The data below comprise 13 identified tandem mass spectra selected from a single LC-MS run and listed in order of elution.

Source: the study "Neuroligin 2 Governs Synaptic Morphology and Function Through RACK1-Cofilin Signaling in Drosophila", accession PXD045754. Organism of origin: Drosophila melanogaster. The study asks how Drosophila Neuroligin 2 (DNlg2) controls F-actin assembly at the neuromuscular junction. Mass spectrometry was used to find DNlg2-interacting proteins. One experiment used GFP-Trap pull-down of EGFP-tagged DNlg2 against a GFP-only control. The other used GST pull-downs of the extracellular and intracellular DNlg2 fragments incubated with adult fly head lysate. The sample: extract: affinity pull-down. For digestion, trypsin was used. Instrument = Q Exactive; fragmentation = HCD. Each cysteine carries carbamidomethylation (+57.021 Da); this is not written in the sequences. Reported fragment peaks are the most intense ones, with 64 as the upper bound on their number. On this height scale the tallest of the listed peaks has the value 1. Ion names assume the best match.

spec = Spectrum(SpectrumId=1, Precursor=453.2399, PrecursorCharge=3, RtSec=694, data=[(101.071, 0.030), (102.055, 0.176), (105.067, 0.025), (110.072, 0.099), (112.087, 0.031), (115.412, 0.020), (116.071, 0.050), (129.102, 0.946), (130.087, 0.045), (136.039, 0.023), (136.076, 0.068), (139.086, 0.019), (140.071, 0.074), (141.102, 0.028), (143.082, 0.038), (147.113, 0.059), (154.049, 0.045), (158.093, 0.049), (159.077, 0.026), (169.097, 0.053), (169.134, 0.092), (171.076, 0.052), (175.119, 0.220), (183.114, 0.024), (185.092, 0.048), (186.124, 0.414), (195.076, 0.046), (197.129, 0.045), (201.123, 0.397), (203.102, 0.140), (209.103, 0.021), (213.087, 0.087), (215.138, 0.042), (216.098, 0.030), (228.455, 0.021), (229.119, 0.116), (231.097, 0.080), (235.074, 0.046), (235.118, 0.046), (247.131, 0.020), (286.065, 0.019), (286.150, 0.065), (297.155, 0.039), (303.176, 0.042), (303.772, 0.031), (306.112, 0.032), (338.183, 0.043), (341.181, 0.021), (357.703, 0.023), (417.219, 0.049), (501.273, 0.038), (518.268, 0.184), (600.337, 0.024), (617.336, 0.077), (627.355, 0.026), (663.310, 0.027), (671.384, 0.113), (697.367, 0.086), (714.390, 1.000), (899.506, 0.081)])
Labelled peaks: imm. Q (101.07); imm. E (102.06); imm. R-NH3 (112.09); y1-NH3 (158.09); internal-PV-CO (169.13); y1 (175.12); internal-GK (186.12); internal-PV (197.13); a2 (201.12); internal-ET-CO (203.10); internal-ET-H2O (213.09); internal-TN (216.10); b2 (229.12); internal-ET (231.10); y2-NH3 (286.15); y2 (303.18); y3 (417.22); y4 (518.27); y5 (617.34); y6-NH3 (697.37); y6 (714.39); y8 (899.51)
Best hit: VETEGKPVTNQR
Probability: 0.99
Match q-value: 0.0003
Protein match: Bleomycin hydrolase (Dmel\CG1440, X2JEJ0)
Neutral mass: 1356.698 Da

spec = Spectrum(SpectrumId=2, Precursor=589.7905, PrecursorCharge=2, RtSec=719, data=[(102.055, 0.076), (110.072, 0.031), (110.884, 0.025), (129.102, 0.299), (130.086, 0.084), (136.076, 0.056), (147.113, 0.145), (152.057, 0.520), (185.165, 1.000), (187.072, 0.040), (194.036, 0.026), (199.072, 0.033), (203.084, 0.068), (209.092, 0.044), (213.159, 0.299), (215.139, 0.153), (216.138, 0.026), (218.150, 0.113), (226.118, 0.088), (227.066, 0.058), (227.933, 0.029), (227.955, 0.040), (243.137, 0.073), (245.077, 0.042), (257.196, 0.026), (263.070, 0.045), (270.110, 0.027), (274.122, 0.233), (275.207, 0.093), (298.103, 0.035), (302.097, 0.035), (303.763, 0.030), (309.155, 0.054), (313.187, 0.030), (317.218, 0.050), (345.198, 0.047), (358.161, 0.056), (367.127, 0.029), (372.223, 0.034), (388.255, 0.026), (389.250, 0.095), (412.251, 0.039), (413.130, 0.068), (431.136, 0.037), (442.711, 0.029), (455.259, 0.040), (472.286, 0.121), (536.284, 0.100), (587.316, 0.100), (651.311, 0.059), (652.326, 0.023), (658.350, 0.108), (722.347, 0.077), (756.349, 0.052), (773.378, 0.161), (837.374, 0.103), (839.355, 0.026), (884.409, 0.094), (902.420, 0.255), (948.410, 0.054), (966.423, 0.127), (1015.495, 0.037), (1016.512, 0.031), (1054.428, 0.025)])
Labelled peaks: imm. E (102.06); y1-H2O (129.10); y1-NH3 (130.09); y1 (147.11); a2 (185.17); b2 (213.16); y2-H2O (257.20); y2 (275.21); internal-DAD (302.10); internal-LED (358.16); y3-NH3 (372.22); y3 (389.25); y4-CH4SO (472.29); y4 (536.28); y5-CH4SO (587.32); y5 (651.31); y6-CH4SO (658.35); y6 (722.35); y7-CH4SO (773.38); y7 (837.37); y8-CH4SO (902.42); y8-H2O (948.41); y8 (966.42)
Best hit: VLEDADM(ox)NKK
Probability: 0.99
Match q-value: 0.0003
Protein match: Endoplasmic reticulum chaperone BiP (Hsc70-3, P29844)
Neutral mass: 1177.566 Da

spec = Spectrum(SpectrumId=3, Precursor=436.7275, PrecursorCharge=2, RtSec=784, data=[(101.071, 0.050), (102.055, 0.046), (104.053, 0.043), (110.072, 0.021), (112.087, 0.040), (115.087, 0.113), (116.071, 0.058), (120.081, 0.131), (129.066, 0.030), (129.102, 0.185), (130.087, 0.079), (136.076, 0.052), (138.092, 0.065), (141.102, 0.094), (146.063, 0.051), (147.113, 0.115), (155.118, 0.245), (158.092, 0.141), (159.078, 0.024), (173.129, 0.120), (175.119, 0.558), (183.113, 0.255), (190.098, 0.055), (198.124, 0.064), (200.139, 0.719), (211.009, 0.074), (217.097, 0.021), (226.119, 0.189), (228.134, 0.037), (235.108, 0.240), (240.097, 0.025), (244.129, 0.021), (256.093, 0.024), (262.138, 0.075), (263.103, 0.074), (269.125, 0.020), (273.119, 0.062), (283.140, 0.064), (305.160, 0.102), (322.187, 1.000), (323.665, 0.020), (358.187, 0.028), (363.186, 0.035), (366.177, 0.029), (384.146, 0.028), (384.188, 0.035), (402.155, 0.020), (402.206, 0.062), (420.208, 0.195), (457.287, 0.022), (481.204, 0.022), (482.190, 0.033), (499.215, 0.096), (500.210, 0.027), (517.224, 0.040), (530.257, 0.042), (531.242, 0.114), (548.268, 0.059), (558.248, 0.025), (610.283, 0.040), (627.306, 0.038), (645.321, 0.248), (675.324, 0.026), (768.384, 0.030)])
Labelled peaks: imm. Q (101.07); y1-H2O (129.10); y1-NH3 (130.09); y1 (147.11); a2 (200.14); b2 (228.13); y2-H2O (244.13); y2 (262.14); internal-PQG (283.14); y3 (363.19); internal-PQGT (384.19); y4 (420.21); internal-PQGTD (499.22); y5-H2O (530.26); y5-NH3 (531.24); y5 (548.27); y6-H2O (627.31); y6 (645.32)
Best hit: NLPQGTDK
Probability: 0.99
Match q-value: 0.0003
Neutral mass: 871.440 Da

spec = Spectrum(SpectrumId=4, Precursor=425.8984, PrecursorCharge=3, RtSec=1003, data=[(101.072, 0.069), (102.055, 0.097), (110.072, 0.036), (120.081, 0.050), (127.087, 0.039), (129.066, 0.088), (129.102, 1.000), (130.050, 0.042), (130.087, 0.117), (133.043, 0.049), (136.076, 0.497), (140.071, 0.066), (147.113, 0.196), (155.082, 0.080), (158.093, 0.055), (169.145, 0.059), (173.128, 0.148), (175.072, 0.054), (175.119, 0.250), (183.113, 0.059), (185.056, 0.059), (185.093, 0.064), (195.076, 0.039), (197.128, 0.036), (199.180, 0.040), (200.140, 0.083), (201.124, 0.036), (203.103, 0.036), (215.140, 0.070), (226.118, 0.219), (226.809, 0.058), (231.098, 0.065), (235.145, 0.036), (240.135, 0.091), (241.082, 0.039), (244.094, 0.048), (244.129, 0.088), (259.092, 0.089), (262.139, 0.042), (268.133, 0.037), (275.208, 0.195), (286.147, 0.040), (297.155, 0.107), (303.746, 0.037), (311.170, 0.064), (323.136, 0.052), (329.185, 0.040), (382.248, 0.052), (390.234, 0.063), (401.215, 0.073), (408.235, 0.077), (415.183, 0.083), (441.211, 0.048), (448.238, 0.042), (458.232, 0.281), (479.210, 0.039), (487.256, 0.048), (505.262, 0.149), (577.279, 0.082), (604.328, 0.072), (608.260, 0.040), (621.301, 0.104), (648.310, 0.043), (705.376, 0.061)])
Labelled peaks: imm. E (102.06); y1-H2O (129.10); y1-NH3 (130.09); y1 (147.11); b2-NH3 (183.11); b2 (200.14); y4-H2O++ (244.13); y2 (275.21); b3-H2O (311.17); b3 (329.19); y3 (390.23); y4-H2O (487.26); y4 (505.26); y5 (604.33); y6 (705.38)
Best hit: AKEEITVDDKK
Probability: 0.99
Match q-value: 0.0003
Neutral mass: 1274.673 Da

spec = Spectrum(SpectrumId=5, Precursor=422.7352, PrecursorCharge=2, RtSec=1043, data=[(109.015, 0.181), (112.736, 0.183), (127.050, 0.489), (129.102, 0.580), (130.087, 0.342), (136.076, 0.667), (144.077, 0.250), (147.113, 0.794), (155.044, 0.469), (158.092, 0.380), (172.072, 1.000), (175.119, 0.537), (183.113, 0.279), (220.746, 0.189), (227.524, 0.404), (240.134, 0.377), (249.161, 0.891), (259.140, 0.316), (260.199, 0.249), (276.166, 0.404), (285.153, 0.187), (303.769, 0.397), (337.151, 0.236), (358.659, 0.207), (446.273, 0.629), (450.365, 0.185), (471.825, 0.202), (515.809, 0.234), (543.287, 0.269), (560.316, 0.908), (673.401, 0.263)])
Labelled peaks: a2 (144.08); b2-NH3 (155.04); y1-NH3 (158.09); b2 (172.07); y1 (175.12); y2-NH3 (259.14); y2 (276.17); b3 (285.15); y4 (446.27); y5-NH3 (543.29); y5 (560.32); y6 (673.40)
Best hit: GNINAVTR
Probability: 0.99
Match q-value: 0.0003
Neutral mass: 843.456 Da

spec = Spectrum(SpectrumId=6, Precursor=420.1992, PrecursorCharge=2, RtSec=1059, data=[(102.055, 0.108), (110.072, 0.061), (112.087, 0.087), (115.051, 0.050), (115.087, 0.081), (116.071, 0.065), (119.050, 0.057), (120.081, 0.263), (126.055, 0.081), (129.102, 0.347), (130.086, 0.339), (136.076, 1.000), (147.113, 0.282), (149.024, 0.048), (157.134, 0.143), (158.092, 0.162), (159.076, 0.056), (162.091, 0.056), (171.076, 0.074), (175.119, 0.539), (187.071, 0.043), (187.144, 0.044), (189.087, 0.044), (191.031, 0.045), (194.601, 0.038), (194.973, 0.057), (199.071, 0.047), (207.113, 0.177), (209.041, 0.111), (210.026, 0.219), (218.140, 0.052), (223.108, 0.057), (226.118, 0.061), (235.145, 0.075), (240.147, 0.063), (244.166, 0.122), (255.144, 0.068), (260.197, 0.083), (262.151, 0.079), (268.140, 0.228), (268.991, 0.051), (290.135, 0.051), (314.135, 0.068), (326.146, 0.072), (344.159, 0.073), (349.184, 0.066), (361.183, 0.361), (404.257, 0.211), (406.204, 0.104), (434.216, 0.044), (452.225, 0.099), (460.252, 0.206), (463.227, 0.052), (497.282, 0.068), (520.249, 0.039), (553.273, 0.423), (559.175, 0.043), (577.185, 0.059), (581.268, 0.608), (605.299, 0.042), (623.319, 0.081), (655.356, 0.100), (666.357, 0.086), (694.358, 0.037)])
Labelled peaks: a1 (102.06); imm. R-NH3 (112.09); imm. Y (136.08); y1-NH3 (158.09); y1 (175.12); a2 (189.09); b2-H2O (199.07); y3-NH3 (344.16); y3 (361.18); y4 (460.25); y5-H2O (605.30); y5 (623.32)
Best hit: ESYVGER
Probability: 0.98
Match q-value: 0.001
Neutral mass: 838.384 Da

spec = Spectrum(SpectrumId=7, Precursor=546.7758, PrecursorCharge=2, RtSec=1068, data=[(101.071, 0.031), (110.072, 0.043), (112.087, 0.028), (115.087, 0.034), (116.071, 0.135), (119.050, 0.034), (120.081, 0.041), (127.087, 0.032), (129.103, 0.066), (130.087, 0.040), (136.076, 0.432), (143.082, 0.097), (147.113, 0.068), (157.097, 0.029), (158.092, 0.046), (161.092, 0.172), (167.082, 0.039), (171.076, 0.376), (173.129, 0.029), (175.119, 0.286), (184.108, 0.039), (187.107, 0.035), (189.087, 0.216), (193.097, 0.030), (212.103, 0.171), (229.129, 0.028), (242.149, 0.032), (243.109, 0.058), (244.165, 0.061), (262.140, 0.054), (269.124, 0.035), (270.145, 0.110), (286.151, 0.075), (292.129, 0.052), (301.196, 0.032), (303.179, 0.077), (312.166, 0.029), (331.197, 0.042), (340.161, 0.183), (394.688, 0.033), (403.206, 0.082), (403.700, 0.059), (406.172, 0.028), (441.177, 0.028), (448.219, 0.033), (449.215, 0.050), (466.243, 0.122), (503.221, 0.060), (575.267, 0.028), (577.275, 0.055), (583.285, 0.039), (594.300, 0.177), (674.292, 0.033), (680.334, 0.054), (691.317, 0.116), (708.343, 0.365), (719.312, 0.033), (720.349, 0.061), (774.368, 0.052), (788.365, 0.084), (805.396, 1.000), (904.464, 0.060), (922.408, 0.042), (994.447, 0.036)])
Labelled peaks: imm. Q (101.07); imm. R-NH3 (112.09); imm. Y (136.08); y1-NH3 (158.09); a2 (161.09); b2-H2O (171.08); y1 (175.12); internal-PN-CO (184.11); b2 (189.09); internal-PN (212.10); internal-NQ (243.11); b3-H2O (270.15); y2-NH3 (286.15); internal-QY (292.13); y2 (303.18); internal-PNQ (340.16); y6-NH3++ (394.69); y6++ (403.21); internal-NQY (406.17); y3-NH3 (449.22); y3 (466.24); y4-NH3 (577.28); y4 (594.30); y5-NH3 (691.32); y5 (708.34); y6-NH3 (788.37); y6 (805.40); y7 (904.46)
Best hit: STVPNQYQR
Probability: 0.99
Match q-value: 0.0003
Protein match: Z band alternatively spliced PDZ-motif protein 66, isoform O (Zasp66, E1JI74)
Neutral mass: 1091.537 Da

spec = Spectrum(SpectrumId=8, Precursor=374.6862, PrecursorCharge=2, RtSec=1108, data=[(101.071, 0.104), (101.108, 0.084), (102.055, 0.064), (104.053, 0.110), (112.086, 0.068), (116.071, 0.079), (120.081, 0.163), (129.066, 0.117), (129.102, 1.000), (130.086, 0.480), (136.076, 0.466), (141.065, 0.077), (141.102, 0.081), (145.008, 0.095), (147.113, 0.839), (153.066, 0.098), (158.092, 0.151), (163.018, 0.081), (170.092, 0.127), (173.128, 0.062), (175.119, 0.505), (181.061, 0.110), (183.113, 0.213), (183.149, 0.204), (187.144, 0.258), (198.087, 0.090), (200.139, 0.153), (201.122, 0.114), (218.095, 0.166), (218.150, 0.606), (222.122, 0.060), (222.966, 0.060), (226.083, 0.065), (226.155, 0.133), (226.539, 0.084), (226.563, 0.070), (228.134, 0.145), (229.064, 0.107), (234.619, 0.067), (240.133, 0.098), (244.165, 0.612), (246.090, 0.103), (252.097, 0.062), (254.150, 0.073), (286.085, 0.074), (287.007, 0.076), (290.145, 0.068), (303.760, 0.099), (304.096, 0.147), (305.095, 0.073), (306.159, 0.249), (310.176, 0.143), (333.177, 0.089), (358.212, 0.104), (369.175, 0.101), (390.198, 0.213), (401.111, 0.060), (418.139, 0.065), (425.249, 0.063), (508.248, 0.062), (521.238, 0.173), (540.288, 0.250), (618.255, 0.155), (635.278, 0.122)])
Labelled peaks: imm. K (101.11); imm. M (104.05); y1-H2O (129.10); y1-NH3 (130.09); y1 (147.11); a2 (200.14); y2-NH3 (201.12); y2 (218.15); b2 (228.13); internal-MGD (304.10); y3 (333.18); y4 (390.20); internal-NMGD (418.14); y5 (521.24); y6-NH3 (618.26); y6 (635.28)
Best hit: INMGDAK
Probability: 0.99
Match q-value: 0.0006
Protein match: Integrin-linked kinase (Ilk, Q9NHC7)
Neutral mass: 747.358 Da

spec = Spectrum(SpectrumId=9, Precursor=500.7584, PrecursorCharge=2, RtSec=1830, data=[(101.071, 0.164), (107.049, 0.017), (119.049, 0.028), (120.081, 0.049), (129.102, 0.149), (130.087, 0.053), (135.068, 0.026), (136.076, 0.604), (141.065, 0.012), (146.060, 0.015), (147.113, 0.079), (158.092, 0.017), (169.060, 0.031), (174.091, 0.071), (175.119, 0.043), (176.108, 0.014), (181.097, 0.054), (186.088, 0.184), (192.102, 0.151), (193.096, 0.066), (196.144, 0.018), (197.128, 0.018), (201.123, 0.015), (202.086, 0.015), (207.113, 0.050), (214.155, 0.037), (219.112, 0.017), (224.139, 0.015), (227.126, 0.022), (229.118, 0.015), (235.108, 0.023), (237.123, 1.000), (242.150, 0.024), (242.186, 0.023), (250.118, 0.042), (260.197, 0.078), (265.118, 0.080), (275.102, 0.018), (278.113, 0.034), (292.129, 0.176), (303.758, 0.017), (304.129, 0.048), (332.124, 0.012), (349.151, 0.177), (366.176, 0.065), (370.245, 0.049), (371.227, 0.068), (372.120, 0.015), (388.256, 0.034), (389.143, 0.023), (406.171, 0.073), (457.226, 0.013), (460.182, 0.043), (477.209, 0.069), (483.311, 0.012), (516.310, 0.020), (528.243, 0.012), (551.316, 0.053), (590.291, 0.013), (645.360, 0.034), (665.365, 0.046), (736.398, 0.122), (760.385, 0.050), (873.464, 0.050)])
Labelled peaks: imm. Q (101.07); y1-H2O (129.10); y1-NH3 (130.09); imm. Y (136.08); y1 (147.11); internal-AN-CO (158.09); internal-AN (186.09); internal-YA-CO (207.11); internal-QI-CO (214.16); internal-YA (235.11); a2 (237.12); internal-QI (242.15); y2-H2O (242.19); internal-NY-CO (250.12); y2 (260.20); b2 (265.12); internal-NY (278.11); internal-YQ (292.13); internal-YAN (349.15); y3-H2O (370.25); y3-NH3 (371.23); y3 (388.26); internal-NYQ (406.17); internal-ANYQ (477.21); y4 (551.32); y5 (665.37); y6 (736.40)
Best hit: TYANYQIK
Probability: 0.99
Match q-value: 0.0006
Protein match: Trehalose 6-phosphate phosphatase (Tppl, Q9VM18)
Neutral mass: 999.502 Da

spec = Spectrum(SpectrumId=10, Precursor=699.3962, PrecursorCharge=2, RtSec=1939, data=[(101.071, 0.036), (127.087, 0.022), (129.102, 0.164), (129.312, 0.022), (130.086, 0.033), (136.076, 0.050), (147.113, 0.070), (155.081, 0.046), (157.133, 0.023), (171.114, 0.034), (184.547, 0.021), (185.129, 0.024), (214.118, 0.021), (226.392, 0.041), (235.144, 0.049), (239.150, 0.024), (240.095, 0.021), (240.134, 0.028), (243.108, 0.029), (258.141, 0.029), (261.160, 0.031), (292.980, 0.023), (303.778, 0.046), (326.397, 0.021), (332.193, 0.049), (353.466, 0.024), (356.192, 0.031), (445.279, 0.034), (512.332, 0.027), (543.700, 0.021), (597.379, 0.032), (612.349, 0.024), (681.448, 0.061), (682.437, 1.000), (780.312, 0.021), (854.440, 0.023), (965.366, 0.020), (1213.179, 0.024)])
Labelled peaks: imm. Q (101.07); y1-H2O (129.10); y1-NH3 (130.09); y1 (147.11); b2-H2O (239.15); b2-NH3 (240.13); y2-NH3 (258.14); y3 (332.19); y4 (445.28); b5 (612.35); b7 (854.44)
Best hit: KQQNIQNVLGQK
Probability: 0.90
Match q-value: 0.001
Protein match: Fat-body protein 1 (Fbp1, Q04691)
Neutral mass: 1396.778 Da

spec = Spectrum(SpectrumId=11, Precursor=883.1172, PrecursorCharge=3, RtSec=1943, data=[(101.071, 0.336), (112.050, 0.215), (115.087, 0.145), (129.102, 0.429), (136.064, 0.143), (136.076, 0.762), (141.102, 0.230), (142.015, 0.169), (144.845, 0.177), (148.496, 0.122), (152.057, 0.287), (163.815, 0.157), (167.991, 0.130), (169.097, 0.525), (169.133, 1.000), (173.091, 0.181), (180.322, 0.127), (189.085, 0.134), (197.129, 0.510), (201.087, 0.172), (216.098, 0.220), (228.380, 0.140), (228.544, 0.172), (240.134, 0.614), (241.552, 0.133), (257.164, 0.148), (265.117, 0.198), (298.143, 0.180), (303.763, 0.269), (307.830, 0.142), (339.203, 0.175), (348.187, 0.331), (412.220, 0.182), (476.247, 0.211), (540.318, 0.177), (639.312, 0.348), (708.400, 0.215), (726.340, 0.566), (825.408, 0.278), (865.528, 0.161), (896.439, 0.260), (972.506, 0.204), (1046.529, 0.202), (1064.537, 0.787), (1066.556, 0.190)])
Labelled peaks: imm. Q (101.07); y1-H2O (129.10); imm. Y (136.08); a2 (173.09); b2 (201.09); internal-PAA (240.13); b3 (298.14); internal-PAAV (339.20); y4 (348.19); internal-PVSQ (412.22); y5 (476.25); y6 (639.31); y7 (726.34); y8 (825.41); y9 (896.44); y11-H2O (1046.53); y11 (1064.54)
Best hit: EAPVSQKPAPVYTSQPAAVSYQGGSK
Probability: 0.90
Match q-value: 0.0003
Neutral mass: 2646.330 Da

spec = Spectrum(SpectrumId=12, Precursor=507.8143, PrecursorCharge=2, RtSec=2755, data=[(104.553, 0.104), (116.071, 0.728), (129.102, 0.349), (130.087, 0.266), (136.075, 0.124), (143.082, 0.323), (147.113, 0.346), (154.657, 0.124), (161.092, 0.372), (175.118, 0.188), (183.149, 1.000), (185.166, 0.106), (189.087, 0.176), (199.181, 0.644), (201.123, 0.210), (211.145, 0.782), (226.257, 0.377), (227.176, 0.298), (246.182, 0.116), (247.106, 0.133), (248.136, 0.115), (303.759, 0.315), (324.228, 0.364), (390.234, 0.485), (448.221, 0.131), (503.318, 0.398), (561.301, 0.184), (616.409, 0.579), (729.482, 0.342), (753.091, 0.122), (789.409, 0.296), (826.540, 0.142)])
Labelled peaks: y1-H2O (129.10); y1-NH3 (130.09); y1 (147.11); a2 (161.09); b2 (189.09); y2 (246.18); internal-PLL (324.23); y4 (390.23); y5 (503.32); y6 (616.41); y7 (729.48); y8 (826.54)
Best hit: STPLLIGSVK
Probability: 0.99
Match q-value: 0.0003
Protein match: Fatty acid synthase (FASN2, M9PB21)
Neutral mass: 1013.614 Da

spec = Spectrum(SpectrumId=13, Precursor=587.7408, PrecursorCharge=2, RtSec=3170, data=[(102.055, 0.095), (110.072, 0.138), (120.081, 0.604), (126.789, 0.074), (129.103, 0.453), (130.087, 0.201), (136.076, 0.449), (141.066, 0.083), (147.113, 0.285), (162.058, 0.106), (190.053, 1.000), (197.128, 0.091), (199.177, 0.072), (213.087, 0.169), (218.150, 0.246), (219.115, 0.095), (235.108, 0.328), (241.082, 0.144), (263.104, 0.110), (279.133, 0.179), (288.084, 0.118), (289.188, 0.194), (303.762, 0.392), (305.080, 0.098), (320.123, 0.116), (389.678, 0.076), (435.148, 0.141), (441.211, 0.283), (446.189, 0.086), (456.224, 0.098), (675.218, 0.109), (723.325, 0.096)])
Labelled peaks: imm. F (120.08); y1-H2O (129.10); y1-NH3 (130.09); y1 (147.11); a1 (162.06); b1 (190.05); y2 (218.15); internal-FA (219.12); internal-DF-CO (235.11); b2-CH4SO (241.08); internal-DF (263.10); internal-GDD (288.08); y3 (289.19); b2 (305.08); internal-DFG (320.12); internal-DFGD (435.15); y7 (723.33)
Best hit: (ac)-M(ox)DFGDDFAAK
Probability: 0.99
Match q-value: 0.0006
Protein match: Clathrin light chain (Clc, Q9VWA1)
Neutral mass: 1173.467 Da